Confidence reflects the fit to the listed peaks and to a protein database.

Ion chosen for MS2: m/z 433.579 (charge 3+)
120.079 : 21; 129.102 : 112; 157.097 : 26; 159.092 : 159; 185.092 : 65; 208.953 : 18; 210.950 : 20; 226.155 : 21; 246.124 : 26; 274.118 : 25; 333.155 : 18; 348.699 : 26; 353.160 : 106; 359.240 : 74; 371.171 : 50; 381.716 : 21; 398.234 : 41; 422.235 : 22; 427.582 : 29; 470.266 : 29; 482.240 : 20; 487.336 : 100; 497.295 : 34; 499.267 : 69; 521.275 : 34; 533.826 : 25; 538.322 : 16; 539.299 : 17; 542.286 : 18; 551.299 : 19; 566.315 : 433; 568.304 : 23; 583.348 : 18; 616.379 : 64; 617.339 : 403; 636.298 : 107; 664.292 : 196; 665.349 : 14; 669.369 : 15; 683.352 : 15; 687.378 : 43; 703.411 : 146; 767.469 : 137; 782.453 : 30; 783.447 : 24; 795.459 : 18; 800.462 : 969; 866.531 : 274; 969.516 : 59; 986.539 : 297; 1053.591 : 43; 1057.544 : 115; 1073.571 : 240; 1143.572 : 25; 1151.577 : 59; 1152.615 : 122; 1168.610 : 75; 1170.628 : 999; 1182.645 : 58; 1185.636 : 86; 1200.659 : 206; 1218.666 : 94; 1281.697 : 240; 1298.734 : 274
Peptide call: KPSWPSEKARL (prob. 99%)
PTMs: none
Calculated monoisotopic mass: 1297.7143 Da
Share of listed intensity explained: 51%
Backbone bonds with an ion: 8 of 10
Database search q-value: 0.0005
Source protein: B-cell linker protein (BLNK, Q8WV28)
Location: 139-149
Protein's organism: Homo sapiens
Observed mass: 1297.715 Da
Residues the ladder does not order: A9-L11
Peak labels: 157.097 b_3²⁺ | 159.092 Imm-W | 185.092 int. PS | 226.155 b_2 | 246.124 int. SW-CO | 274.118 int. SW | 353.160 int. PSW-H2O | 359.240 y_3 | 371.171 int. PSW | 482.240 b_4-NH3 | 487.336 y_4 | 499.267 b_4 | 616.379 y_5 | 669.369 int. PSEKAR | 683.352 b_6 | 703.411 y_6 | 782.453 y_7-H2O | 800.462 y_7 | 969.516 y_8-NH3 | 986.539 y_8 | 1073.571 y_9 | 1152.615 y_10-H2O | 1170.628 y_10

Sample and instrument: Derived from Homo sapiens. Recorded for this sample: strain: C1R.B*07:02; material: B-lymphoblastoid cells; genotype: transfected with HLA-B*07:02; treatment: uninfected; extract: HLA class I peptides immunopurified with W6/32 antibody; fraction: pool 5. The peptides were not produced by a protease digestion step. Run on Q Exactive.